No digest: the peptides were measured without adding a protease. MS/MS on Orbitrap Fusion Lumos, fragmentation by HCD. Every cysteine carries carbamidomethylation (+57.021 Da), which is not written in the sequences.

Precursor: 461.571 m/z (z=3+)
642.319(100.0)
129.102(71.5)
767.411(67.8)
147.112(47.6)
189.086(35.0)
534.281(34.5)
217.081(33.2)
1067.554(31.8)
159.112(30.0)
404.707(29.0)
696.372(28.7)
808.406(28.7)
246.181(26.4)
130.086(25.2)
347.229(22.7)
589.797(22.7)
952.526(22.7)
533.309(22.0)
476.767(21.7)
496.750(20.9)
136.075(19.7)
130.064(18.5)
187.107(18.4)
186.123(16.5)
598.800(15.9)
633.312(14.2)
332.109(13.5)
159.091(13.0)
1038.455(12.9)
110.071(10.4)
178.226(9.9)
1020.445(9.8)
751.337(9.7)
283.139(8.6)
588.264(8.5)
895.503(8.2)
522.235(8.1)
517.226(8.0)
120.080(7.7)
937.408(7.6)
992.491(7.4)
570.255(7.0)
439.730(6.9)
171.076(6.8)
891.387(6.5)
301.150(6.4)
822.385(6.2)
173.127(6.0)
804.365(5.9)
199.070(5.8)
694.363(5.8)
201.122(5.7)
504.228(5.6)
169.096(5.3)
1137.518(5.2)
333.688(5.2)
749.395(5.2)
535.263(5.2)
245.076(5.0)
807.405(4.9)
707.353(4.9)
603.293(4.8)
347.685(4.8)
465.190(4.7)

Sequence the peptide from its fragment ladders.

Since the precursor at m/z 461.571 has charge 3+, its neutral mass is 1381.691 Da.

Series: y; read from: C-terminus; start: water plus a proton (19.018):
y1 147.112: +128.094 = K
y2 246.181: +99.069 = V
y3 347.229: +101.048 = T
y4 533.309: +186.080 = W
y5 696.372: +163.063 = Y
y6 767.411: +71.039 = A
y7 895.503: +128.092 = K
y8 952.526: +57.023 = G
y9 1067.554: +115.028 = D
Gap between the last y ion and the whole peptide (MH+): 315.14 = a gap, not read here

b ladder (N-terminus first), start = proton (1.007):
b2 187.107: +186.100 = maybe S + V; order not shown
b ion 1137.518: +950.411 = a gap, not read here
Subtracting water and the last b ion from MH+: 227.17 = maybe K + V; order not shown

From b 187.107, y 1067.554 and the neutral mass: 129.04 = E

Putting the steps together: [186.100 Da]EDGKAYWTVK. This is not a full sequence.

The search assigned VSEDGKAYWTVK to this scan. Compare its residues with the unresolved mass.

- VS: calculated 186.100, observed 186.100
Whole peptide: calculated 1381.688 Da, measured 1381.691.

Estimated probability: 0.99
Labelled peaks: 147.112: y1, 246.181: y2, 347.229: y3, 533.309: y4, 696.372: y5, 767.411: y6, 895.503: y7, 952.526: y8, 476.767: y8++, 1067.554: y9, 534.281: y9++, 598.800: y10++, 642.319: y11++, 187.107: b2, 1137.518: b10, 129.102: y1-H2O, 130.086: y1-NH3, 749.395: y6-H2O, 589.797: y10-H2O++, 633.312: y11-H2O++, 169.096: b2-H2O, 159.112: a2, 173.127: internal-TV-CO, 186.123: internal-GK, 189.086: internal-SE-CO, 199.070: internal-SE-H2O, 201.122: internal-TV, 217.081: internal-SE, 245.076: internal-ED, 301.150: internal-DGK, 332.109: internal-SED, 522.235: internal-AYWT, 136.075: immonium Y, 159.091: immonium W